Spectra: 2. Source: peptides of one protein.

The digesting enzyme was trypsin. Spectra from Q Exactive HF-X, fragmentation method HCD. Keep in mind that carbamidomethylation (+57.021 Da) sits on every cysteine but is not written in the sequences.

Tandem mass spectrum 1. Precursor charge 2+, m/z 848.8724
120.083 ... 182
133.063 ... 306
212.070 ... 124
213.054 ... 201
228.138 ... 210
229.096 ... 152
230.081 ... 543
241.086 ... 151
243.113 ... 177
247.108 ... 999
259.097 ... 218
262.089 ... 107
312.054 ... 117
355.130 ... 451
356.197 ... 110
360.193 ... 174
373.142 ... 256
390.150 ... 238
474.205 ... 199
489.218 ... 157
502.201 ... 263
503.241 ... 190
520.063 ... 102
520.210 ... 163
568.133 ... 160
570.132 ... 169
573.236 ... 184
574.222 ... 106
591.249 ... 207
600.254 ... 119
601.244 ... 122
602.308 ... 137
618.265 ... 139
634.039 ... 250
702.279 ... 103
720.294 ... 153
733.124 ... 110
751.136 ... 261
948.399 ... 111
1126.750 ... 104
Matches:
- EENFAEEVM[+15.9949]NQINN	99%
Peak assignments:
120.083 ... 182 <immonium F>
133.063 ... 306 <y1>
212.070 ... 124 <unassigned>
213.054 ... 201 <unassigned>
228.138 ... 210 <int(IN)>
229.096 ... 152 <y2-H2O>
230.081 ... 543 <y2-NH3>
241.086 ... 151 <b2-H2O>
243.113 ... 177 <int(NQ)>
247.108 ... 999 <y2>
259.097 ... 218 <b2>
262.089 ... 107 <int(M[+15.9949]N)>
312.054 ... 117 <unassigned>
355.130 ... 451 <b3-H2O>
356.197 ... 110 <int(NQI)>
360.193 ... 174 <y3>
373.142 ... 256 <b3>
390.150 ... 238 <int(M[+15.9949]NQ)>
474.205 ... 199 <unassigned>
489.218 ... 157 <int(VM[+15.9949]NQ)>
502.201 ... 263 <b4-H2O>
503.241 ... 190 <unassigned>
520.063 ... 102 <unassigned>
520.210 ... 163 <b4>
568.133 ... 160 <unassigned>
570.132 ... 169 <unassigned>
573.236 ... 184 <b5-H2O>
574.222 ... 106 <b5-NH3>
591.249 ... 207 <b5>
600.254 ... 119 <unassigned>
601.244 ... 122 <unassigned>
602.308 ... 137 <unassigned>
618.265 ... 139 <unassigned>
634.039 ... 250 <unassigned>
702.279 ... 103 <b6-H2O>
720.294 ... 153 <b6>
733.124 ... 110 <unassigned>
751.136 ... 261 <unassigned>
948.399 ... 111 <unassigned>
1126.750 ... 104 <unassigned>

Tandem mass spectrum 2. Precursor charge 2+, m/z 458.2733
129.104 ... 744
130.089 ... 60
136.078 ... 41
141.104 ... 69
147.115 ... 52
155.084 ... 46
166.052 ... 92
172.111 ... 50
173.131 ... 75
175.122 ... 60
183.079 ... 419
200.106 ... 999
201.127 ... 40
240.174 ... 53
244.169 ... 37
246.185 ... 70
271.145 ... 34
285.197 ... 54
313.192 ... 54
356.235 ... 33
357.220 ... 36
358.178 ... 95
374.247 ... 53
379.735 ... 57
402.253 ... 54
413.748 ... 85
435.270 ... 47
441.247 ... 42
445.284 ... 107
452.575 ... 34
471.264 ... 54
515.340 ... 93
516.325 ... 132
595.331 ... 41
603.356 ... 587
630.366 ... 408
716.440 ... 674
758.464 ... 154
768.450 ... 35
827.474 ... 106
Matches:
- AQISAAQVK	99%
Peak assignments:
129.104 ... 744 <y1-H2O>
130.089 ... 60 <y1-NH3>
136.078 ... 41 <unassigned>
141.104 ... 69 <unassigned>
147.115 ... 52 <y1>
155.084 ... 46 <unassigned>
166.052 ... 92 <unassigned>
172.111 ... 50 <a2>
173.131 ... 75 <int(IS-CO)>
175.122 ... 60 <unassigned>
183.079 ... 419 <b2-NH3>
200.106 ... 999 <b2>
201.127 ... 40 <int(IS)>
240.174 ... 53 <unassigned>
244.169 ... 37 <unassigned>
246.185 ... 70 <y2>
271.145 ... 34 <int(AAQ)>
285.197 ... 54 <a3>
313.192 ... 54 <b3>
356.235 ... 33 <y3-H2O>
357.220 ... 36 <y3-NH3>
358.178 ... 95 <int(SAAQ)>
374.247 ... 53 <y3>
379.735 ... 57 <unassigned>
402.253 ... 54 <unassigned>
413.748 ... 85 <y8-H2O²⁺>
435.270 ... 47 <unassigned>
441.247 ... 42 <unassigned>
445.284 ... 107 <y4>
452.575 ... 34 <unassigned>
471.264 ... 54 <b5>
515.340 ... 93 <unassigned>
516.325 ... 132 <y5>
595.331 ... 41 <unassigned>
603.356 ... 587 <y6>
630.366 ... 408 <unassigned>
716.440 ... 674 <y7>
758.464 ... 154 <unassigned>
768.450 ... 35 <unassigned>
827.474 ... 106 <y8-NH3>

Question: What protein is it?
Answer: Elongation factor Ts (tsf, A0A1D2K631, Brochothrix thermosphacta).

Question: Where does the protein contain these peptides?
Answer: AQISAAQVK (2-10), EENFAEEVMNQINN (281-294).

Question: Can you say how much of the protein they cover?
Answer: Of 294 residues, they cover 23 (8%).